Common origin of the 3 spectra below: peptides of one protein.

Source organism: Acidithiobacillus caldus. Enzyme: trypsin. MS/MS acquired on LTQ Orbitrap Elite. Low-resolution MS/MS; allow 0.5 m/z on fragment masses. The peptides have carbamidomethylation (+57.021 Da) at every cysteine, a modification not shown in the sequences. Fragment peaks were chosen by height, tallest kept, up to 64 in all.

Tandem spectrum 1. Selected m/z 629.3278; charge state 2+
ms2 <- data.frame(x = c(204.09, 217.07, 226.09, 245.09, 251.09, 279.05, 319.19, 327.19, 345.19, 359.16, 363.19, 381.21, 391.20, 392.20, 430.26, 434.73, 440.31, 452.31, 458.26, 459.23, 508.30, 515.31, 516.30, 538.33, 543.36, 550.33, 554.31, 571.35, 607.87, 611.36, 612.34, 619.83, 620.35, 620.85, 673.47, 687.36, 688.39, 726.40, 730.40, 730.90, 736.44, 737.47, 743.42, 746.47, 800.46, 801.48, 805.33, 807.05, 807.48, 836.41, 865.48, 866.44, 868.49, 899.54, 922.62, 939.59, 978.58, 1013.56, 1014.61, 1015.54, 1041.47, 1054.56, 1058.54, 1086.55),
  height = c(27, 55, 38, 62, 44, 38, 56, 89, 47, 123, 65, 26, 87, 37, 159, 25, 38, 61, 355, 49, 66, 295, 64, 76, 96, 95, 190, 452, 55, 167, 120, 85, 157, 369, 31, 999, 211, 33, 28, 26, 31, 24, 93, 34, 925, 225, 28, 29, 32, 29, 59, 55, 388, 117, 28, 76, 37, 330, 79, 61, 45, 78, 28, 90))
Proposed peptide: IMNVLGDPVDGK
Match probability: 99%
Peak assignments: {"687.36": "y7", "800.46": "y8", "571.35": "b5", "458.26": "b4", "1013.56": "y10", "515.31": "y5", "801.48": "y8 M+1", "688.39": "y7 M+1", "554.31": "b5-NH3", "611.36": "b6-NH3", "430.26": "a4", "620.35": "prec-H2O 2+", "359.16": "b3", "899.54": "y9", "543.36": "a5", "743.42": "b7", "1014.61": "y10 M+1", "1054.56": "b10", "939.59": "b9", "516.30": "y5 M+1", "245.09": "b2", "319.19": "y3", "217.07": "a2", "459.23": "b4 M+1", "440.31": "b4-H2O", "726.40": "b7-NH3", "204.09": "y2"}

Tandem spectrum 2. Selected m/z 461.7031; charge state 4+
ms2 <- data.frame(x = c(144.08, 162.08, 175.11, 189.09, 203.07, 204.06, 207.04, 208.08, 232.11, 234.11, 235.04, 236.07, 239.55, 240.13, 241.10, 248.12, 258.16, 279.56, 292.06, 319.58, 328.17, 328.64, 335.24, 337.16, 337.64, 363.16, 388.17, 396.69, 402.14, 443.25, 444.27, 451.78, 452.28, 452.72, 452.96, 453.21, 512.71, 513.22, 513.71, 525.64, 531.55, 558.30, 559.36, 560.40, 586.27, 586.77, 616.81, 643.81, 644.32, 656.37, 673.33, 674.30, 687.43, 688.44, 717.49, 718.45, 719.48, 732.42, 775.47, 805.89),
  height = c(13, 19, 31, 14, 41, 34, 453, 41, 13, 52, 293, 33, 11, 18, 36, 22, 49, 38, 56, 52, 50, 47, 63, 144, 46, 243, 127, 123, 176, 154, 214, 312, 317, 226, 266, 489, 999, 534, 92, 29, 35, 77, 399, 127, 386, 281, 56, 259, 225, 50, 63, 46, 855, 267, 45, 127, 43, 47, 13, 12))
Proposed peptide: TREGNDFYHEMTESK
Match probability: 99%
Peak assignments: {"512.71": "y8 2+", "586.27": "y9 2+", "643.81": "y10 2+", "363.16": "y3", "444.27": "b4", "402.14": "b7-NH3 2+ or b7-H2O 2+", "337.16": "b6 2+", "558.30": "b5", "673.33": "b6", "234.11": "y2", "258.16": "b2", "241.10": "b2-NH3"}

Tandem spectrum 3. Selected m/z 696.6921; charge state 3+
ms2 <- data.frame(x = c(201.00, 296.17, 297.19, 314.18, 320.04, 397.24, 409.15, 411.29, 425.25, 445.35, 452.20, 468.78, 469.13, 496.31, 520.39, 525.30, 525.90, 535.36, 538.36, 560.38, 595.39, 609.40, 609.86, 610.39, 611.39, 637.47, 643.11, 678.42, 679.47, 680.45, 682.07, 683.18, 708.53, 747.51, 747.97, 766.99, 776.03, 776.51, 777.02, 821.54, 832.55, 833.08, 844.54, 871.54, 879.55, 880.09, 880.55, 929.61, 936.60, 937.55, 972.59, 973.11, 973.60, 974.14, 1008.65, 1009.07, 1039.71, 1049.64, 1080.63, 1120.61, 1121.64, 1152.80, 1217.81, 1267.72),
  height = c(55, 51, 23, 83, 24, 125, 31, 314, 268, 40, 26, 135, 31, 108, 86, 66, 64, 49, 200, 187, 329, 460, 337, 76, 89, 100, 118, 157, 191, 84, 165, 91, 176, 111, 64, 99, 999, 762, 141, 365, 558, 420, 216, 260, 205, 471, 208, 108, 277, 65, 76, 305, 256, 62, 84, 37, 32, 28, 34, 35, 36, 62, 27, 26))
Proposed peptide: [-17.0265]-QIAELGIYPALDPLDSFSR
Match probability: 99%
Peak assignments: {"776.03": "y14 2+", "832.55": "y15 2+", "609.40": "y11 2+", "821.54": "y7", "595.39": "b6", "411.29": "y7 2+", "936.60": "y8", "425.25": "b4", "871.54": "b8", "538.36": "b5", "708.53": "b7", "682.07": "y12-H2O 2+", "468.78": "y8 2+", "397.24": "a4", "747.51": "y13 2+", "496.31": "y4", "766.99": "y14-H2O 2+", "611.39": "y5", "520.39": "b5-H2O or b10 2+", "525.30": "y9 2+", "937.55": "y8 M+1", "1152.80": "b11", "296.17": "b3", "1120.61": "y10", "1039.71": "b10", "409.15": "y3", "1049.64": "y9", "1217.81": "y11", "1267.72": "b12"}

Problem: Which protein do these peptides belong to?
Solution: ATP synthase subunit beta (atpD, A0A1E7YWP9).

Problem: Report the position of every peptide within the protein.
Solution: IMNVLGDPVDGK (94-105), TREGNDFYHEMTESK (190-204), QIAELGIYPALDPLDSFSR (331-349).

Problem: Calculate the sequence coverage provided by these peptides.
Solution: Of 469 residues, they cover 46 (10%).